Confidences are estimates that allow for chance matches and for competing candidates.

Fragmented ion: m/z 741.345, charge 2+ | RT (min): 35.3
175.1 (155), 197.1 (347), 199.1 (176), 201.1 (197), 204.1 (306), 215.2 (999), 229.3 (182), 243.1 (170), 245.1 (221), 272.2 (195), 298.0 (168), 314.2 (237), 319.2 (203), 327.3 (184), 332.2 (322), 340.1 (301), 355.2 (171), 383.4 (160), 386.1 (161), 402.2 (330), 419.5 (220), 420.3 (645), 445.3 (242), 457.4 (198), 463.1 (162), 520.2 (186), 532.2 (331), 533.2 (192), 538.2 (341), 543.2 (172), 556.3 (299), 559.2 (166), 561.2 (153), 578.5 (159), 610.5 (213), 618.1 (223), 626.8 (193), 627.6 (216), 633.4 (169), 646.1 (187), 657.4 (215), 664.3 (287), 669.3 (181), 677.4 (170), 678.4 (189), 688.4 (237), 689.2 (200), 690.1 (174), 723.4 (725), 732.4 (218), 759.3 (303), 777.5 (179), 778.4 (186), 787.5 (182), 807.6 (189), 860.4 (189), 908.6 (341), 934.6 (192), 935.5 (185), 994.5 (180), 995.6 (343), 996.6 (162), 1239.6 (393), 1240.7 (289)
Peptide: EIDESMLMITN[Deamidated]GK (very strong, 99%)
Elemental formula: C61H104N14O24S2; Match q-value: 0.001; Measured neutral mass: 1480.675 Da
Assigned peaks:
y2	204.1
y3	319.2
y4	420.3
y6	664.3
y7	777.5
y8	908.6
y9	995.6
y11	1239.6
b2	243.1
y4-18	402.2
b3-18	340.1
b5-18	556.3
a2	215.2
parent-18(2+)	732.4
y9 iso1	996.6
y11 iso1	1240.7

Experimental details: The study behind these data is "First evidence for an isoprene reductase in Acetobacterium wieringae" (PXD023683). Protease for the digest: trypsin. Acquired on Orbitrap Fusion Lumos with HCD. Expect fragment mass errors of up to 0.5 m/z.